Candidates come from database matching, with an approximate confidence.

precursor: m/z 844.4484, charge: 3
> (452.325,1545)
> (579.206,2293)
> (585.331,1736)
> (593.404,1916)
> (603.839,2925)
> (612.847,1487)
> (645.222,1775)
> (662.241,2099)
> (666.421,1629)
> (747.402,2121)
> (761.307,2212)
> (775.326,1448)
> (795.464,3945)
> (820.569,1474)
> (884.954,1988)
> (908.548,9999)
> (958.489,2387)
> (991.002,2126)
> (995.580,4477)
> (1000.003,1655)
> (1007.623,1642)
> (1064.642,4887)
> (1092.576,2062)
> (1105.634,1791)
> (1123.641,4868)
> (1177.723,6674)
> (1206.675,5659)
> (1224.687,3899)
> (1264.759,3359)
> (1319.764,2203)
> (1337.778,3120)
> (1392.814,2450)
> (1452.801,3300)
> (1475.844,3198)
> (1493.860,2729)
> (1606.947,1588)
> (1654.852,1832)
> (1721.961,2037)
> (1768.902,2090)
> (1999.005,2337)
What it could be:
1) GIVPLIKVDEISQTIDSDNFTVQ, highly likely, 90%
Mods: none
Calculated monoisotopic mass: 2530.3166 Da
Precursor mass error: +2.7 ppm
Explained intensity: 33%
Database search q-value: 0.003
Neutral mass: 2530.323 Da
Cleavage: one end was not made by the enzyme
Order not fixed by the main ion series: G1-I6, K7-V8, D9-E10, S17-Q23
Annotated peaks:
> (452.325,1545) int. PLIK
> (579.206,2293) unknown
> (585.331,1736) unknown
> (593.404,1916) b6+
> (603.839,2925) unknown
> (612.847,1487) unknown
> (645.222,1775) unknown
> (662.241,2099) unknown
> (666.421,1629) int. PLIKVD
> (747.402,2121) unknown
> (761.307,2212) unknown
> (775.326,1448) unknown
> (795.464,3945) b15-NH3++
> (820.569,1474) b8+
> (884.954,1988) unknown
> (908.548,9999) unknown
> (958.489,2387) unknown
> (991.002,2126) unknown
> (995.580,4477) unknown
> (1000.003,1655) unknown
> (1007.623,1642) unknown
> (1064.642,4887) b10+
> (1092.576,2062) unknown
> (1105.634,1791) unknown
> (1123.641,4868) unknown
> (1177.723,6674) b11+
> (1206.675,5659) unknown
> (1224.687,3899) unknown
> (1264.759,3359) b12+
> (1319.764,2203) unknown
> (1337.778,3120) unknown
> (1392.814,2450) b13+
> (1452.801,3300) unknown
> (1475.844,3198) b14-H2O+
> (1493.860,2729) b14+
> (1606.947,1588) b15+
> (1654.852,1832) unknown
> (1721.961,2037) b16+
> (1768.902,2090) unknown
> (1999.005,2337) unknown

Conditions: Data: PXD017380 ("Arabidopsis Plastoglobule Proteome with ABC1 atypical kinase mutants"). Species of origin: Arabidopsis thaliana. Experimental condition: strain: Col-0; time: 2.5 weeks growth; medium: soil, 16 hour photoperiod. Protease used: trypsin. The measurements were made on Q Exactive.